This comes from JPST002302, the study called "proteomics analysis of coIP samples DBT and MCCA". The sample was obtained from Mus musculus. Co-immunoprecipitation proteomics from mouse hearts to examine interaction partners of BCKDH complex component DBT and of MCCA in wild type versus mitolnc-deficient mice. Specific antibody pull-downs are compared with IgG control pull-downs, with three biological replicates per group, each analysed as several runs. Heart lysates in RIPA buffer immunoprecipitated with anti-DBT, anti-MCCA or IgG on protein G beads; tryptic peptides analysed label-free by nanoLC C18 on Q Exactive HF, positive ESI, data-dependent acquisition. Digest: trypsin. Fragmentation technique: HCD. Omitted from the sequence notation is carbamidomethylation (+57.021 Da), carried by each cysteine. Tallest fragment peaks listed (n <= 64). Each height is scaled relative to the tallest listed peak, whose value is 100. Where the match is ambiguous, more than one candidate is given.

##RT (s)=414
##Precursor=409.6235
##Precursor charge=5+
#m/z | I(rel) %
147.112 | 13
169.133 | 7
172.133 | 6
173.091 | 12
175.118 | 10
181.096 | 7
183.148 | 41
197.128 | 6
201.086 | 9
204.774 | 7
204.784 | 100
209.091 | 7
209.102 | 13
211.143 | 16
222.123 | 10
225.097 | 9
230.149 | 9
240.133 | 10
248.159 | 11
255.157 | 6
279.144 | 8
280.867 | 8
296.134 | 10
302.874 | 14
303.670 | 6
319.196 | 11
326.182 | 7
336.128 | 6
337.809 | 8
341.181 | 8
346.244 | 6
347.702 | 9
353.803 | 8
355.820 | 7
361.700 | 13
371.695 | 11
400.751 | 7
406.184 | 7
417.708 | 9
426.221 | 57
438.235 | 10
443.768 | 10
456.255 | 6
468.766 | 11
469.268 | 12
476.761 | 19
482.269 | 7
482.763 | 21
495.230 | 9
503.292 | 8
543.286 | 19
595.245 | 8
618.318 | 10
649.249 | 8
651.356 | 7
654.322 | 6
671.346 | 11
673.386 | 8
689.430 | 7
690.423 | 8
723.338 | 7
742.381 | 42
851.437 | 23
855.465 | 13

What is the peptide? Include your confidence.
KKGQ[+0.9840]HAAEIQPLAQSHATK
P(correct): 0.85
Runners-up: other [0.15]

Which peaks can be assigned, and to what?
147.112 y(1), 230.149 y(2)-H2O, 248.159 y(2), 296.134 SHA internal, 319.196 y(3), 326.182 b(6)(2+), 361.700 b(7)(2+), 371.695 y(7)(2+), 417.708 b(8)-NH3(2+), 426.221 b(8)(2+), 456.255 y(4), 476.761 y(9)(2+), 482.763 b(9)(2+), 543.286 y(5), 651.356 b(6), 654.322 y(6)-NH3, 671.346 y(6), 742.381 y(7), 851.437 b(8), 855.465 y(8)